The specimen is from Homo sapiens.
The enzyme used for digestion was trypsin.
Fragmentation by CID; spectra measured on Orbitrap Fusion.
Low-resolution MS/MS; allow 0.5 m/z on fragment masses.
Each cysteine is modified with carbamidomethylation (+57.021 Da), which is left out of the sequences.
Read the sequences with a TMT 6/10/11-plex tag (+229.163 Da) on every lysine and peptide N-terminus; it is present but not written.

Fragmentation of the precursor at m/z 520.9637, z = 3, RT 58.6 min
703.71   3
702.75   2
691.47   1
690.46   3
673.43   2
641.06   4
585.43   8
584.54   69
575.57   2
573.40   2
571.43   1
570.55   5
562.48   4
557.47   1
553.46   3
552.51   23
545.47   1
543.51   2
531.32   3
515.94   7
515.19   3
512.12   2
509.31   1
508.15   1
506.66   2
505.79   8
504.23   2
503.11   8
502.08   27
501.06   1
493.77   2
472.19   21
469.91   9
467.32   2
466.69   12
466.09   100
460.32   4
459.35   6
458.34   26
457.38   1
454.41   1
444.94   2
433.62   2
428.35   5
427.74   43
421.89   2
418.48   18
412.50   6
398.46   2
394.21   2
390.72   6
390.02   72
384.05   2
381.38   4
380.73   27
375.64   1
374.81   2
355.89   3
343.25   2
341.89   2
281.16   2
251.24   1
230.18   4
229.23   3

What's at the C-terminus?
Phenylalanine, written F.

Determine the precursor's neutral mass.
The m/z less the proton mass (1.00728), all multiplied by 3, is 1559.869 Da.

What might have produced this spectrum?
{"LDSQKHIDF": 0.99}

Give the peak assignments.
{"y(2)": 281.16, "b(6)^3": 390.02, "b(7)^3": 427.74, "y(5)^2": 444.94, "b(2)": 458.34, "b(2) isotope": 459.35, "b(8)^3": 466.09, "b(5)^2": 515.94, "y(4)": 531.32, "y(7)^2": 552.51, "b(6)^2": 584.54, "b(7)^2": 641.06}

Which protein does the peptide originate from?
Small ribosomal subunit protein uS4 (RPS9, P46781), residues 151 to 159.

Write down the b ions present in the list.
b2, b5, b6, b7 and b8.